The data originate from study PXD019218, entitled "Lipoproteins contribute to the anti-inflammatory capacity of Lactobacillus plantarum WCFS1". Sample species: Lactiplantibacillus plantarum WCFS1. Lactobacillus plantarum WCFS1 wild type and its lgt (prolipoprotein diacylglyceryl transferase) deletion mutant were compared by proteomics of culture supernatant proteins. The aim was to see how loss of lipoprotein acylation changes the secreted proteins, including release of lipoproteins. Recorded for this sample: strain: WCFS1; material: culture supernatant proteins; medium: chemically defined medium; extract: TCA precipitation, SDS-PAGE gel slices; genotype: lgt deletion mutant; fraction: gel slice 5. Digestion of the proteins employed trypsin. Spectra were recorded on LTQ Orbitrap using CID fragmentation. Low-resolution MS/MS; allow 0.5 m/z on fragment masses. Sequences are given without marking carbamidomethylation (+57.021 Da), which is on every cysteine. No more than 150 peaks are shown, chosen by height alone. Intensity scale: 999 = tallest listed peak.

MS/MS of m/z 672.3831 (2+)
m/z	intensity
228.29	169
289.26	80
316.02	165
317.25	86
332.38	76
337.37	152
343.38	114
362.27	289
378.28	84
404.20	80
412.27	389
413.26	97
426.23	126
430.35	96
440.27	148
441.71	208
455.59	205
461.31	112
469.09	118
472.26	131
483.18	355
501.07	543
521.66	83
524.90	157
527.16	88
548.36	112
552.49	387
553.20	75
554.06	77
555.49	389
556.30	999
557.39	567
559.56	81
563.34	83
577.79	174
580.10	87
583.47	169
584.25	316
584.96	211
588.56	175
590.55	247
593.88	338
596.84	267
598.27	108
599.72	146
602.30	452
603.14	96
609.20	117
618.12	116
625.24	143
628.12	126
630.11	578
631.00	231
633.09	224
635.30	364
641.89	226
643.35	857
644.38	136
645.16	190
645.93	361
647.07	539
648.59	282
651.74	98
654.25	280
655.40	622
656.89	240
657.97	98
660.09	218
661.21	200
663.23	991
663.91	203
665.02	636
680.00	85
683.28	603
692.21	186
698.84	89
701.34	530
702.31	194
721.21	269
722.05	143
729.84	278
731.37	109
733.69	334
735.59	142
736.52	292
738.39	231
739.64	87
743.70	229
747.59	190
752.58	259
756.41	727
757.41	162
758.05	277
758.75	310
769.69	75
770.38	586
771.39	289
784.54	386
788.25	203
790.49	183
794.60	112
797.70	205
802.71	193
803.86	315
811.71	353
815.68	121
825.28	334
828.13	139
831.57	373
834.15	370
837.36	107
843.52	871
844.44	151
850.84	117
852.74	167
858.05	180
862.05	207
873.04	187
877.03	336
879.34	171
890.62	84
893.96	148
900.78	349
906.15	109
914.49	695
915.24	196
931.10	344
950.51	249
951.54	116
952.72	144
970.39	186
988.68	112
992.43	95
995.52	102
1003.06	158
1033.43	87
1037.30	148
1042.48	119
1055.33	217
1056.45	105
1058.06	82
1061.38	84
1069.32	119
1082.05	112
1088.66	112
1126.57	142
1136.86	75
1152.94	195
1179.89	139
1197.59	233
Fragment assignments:
* 412.27 = b5-H2O
* 413.26 = b5-H2O isotope
* 483.18 = b6-H2O
* 556.30 = y6
* 643.35 = y7
* 644.38 = y7 isotope
* 663.23 = parent-H2O 2+
* 701.34 = b8
* 702.31 = b8 isotope
* 738.39 = y8-H2O
* 756.41 = y8
* 757.41 = y8 isotope
* 770.38 = b9-H2O
* 771.39 = b9-H2O isotope
* 843.52 = y9
* 844.44 = y9 isotope
* 914.49 = y10
* 1126.57 = b13
* 1197.59 = b14
Best candidate: TGSALASLSPAVAAK (0.99)
Modified residues: none | Calculated monoisotopic mass: 1342.7456 Da | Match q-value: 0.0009 | From protein: Transpeptidase (Penicillin binding protein 2B) (pbp2x, F9UNU7) | Residues: 601-615 | Taxon: Lactiplantibacillus plantarum | Precursor neutral mass: 1342.752 Da